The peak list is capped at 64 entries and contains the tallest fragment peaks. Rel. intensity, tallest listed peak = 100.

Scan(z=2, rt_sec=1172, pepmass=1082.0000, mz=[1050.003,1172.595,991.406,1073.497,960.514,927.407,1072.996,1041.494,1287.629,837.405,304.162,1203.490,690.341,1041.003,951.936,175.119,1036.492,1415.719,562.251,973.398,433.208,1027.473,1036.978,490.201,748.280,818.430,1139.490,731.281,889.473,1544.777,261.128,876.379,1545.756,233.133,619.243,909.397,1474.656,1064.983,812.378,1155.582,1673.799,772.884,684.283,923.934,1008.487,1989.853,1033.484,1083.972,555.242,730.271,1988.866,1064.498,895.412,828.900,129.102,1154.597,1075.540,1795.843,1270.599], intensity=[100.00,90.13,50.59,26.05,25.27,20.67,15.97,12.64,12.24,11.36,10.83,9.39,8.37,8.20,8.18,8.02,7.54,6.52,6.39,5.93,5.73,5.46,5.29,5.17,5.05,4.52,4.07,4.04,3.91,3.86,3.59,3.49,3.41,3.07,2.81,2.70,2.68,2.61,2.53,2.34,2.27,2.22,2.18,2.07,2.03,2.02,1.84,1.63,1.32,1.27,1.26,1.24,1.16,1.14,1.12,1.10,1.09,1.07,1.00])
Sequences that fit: {"M(+15.99)LGGDEEKDPDAAKKEEER": "confident, 99%"}
Elemental formula: C87H143N25O37S
Source protein: Complexin-1 (CPLX1, O14810)
Position in protein: 19-37
Species: Homo sapiens
Residues whose order the peaks leave open: G3-D5
Labelled peaks: y1 (175.119), y2 (304.162), y3 (433.208), y4 (562.251), y5 (690.341), y6 (818.430), y7 (889.473), y8 (960.514), y9 (1075.540), y10 (1172.595), y11 (1287.629), y12 (1415.719), y13 (1544.777), y13^2 (772.884), y14 (1673.799), y14^2 (837.405), y17^2 (951.936), y18^2 (1008.487), b2 (261.128), b5 (490.201), b6 (619.243), b7 (748.280), b8 (876.379), b9 (991.406), b11 (1203.490), b18 (1988.866), y10-H2O (1154.597), y10-NH3 (1155.582), y11-NH3 (1270.599), y14-NH3^2 (828.900), b6-CH4SO (555.242), b7-CH4SO (684.283), b7-H2O (730.271), b8-CH4SO (812.378), b9-CH4SO (927.407), b9-H2O (973.398), b11-CH4SO (1139.490), b17-CH4SO (1795.843), a2 (233.133), precursor-CH4SO^2 (1050.003), precursor-H2O^2 (1072.996), precursor-NH3^2 (1073.497), b18 isotope (1989.853)

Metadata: organism=Homo sapiens. The proteins were cleaved with trypsin. Fragmentation was carried out by HCD.